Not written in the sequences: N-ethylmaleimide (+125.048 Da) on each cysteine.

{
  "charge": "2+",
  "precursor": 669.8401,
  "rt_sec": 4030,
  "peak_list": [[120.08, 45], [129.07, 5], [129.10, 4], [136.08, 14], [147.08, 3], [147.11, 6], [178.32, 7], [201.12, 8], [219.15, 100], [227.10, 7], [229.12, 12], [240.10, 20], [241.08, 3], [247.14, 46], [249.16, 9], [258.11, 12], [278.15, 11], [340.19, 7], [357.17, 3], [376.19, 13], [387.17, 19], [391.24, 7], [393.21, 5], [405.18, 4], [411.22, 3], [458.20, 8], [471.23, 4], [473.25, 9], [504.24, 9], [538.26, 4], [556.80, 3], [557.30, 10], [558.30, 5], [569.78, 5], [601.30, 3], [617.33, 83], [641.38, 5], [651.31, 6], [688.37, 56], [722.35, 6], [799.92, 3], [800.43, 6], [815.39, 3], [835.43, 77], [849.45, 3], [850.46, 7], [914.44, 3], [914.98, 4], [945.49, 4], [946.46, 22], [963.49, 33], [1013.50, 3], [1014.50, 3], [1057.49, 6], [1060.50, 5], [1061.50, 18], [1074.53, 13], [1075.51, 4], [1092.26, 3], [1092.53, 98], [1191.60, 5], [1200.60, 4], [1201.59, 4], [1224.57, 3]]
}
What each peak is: 147.11 = y1 | 278.15 = y2 | 391.24 = y3 | 617.33 = y5 | 688.37 = y6 | 835.43 = y7 | 963.49 = y8 | 1092.53 = y9 | 1191.60 = y10 | 247.14 = b2 | 376.19 = b3 | 504.24 = b4 | 651.31 = b5 | 722.35 = b6 | 129.10 = y1-H2O | 945.49 = y8-H2O | 946.46 = y8-NH3 | 473.25 = y8-H2O++ | 1074.53 = y9-H2O | 1075.51 = y9-NH3 | 538.26 = y9-NH3++ | 219.15 = a2 | 201.12 = internal-VE-CO | 227.10 = internal-PE | 229.12 = internal-VE | 240.10 = internal-EQ-H2O | 258.11 = internal-EQ | 340.19 = internal-PEI | 357.17 = internal-VEQ | 387.17 = internal-EQF-H2O | 405.18 = internal-EQF | 411.22 = internal-APEI | 471.23 = internal-PEIM | 120.08 = imm. F
Match: FVEQFAPEIMK
Chance of being right: 99%
Alternative assignments: n/a
Modified residues: none
Monoisotopic mass: 1337.6690 Da
Mass error: -2.5 ppm
Bonds covered: 9 of 10
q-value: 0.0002
Neutral mass: 1337.666 Da

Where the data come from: Species in the dataset: Yarrowia lipolytica and Rhodotorula toruloides. Recorded for this sample: strain: IFO0880; material: cells; method: label-free data-dependent acquisition, Orbitrap Fusion Lumos. The proteins underwent trypsin digestion. Method used for fragmentation: HCD.